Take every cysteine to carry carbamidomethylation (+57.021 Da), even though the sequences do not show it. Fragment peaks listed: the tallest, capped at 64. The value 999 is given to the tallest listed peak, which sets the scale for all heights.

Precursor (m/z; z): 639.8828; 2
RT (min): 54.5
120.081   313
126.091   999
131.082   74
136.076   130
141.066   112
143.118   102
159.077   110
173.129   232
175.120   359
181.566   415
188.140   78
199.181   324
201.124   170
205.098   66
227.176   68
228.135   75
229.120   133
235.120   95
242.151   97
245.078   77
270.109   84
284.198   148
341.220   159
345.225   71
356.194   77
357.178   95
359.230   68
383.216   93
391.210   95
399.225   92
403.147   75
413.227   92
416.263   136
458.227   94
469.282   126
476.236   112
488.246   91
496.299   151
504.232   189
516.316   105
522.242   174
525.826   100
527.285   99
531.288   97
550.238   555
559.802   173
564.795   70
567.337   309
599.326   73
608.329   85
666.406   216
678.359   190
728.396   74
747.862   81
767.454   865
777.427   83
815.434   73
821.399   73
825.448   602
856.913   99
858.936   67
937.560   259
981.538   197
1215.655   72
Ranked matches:
#1 LDLK[Acetyl]TVALHAR (0.99)
Error: +4.3 ppm
Bond coverage: 8 of 10
Source protein: TATA-box-binding protein (SPT15, P13393)
Location: 80-90
Organism: Saccharomyces cerevisiae
Measured neutral mass: 1277.751 Da
Residues whose order the peaks leave open: L1-D2, H9-A10
Assigned peaks: 126.091: imm. K(ac)-NH3 | 143.118: imm. K(ac) | 175.120: y1 | 201.124: a2 | 229.120: b2 | 284.198: VAL internal | 383.216: y3 | 399.225: DLK[Acetyl] internal | 469.282: y8^2 | 496.299: y4 | 525.826: y9^2 | 567.337: y5 | 666.406: y6 | 767.454: y7 | 937.560: y8

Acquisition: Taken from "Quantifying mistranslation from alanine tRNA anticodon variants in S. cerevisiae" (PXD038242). The biological material was derived from Saccharomyces cerevisiae. Conditions of this sample: material: cells; medium: medium lacking leucine and uracil. The sample was digested using trypsin. MS/MS on Orbitrap Eclipse, fragmentation by HCD.